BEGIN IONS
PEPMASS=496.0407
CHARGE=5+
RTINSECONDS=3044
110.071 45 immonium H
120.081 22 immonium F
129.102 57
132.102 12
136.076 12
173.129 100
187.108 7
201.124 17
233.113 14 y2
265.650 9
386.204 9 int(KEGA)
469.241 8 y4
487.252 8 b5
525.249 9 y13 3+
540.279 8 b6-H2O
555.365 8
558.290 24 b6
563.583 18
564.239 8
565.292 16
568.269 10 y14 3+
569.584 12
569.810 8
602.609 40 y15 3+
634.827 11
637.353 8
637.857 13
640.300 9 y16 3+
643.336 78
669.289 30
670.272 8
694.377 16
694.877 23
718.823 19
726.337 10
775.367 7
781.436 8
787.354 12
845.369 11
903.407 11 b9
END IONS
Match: ATKEGALCEENMRGVRFDVHDV, 90%
Mods: none
Calculated monoisotopic mass: 2475.1635 Da
Error: +1.5 ppm
Intensity explained: 29%
Backbone bonds with an ion: 7 of 21
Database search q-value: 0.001
Protein: Elongation factor 2 (EEF2, P13639)
Neutral mass: 2475.167 Da
Order taken from the database: A1-G5, E10-D18, V19-H20, D21-V22

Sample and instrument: Species listed for the study: Escherichia coli and Homo sapiens. Sample details: strain: A549; material: cells. Enzyme: none (no digestion step). Instrument: Orbitrap Exploris 480 (fragmentation by HCD).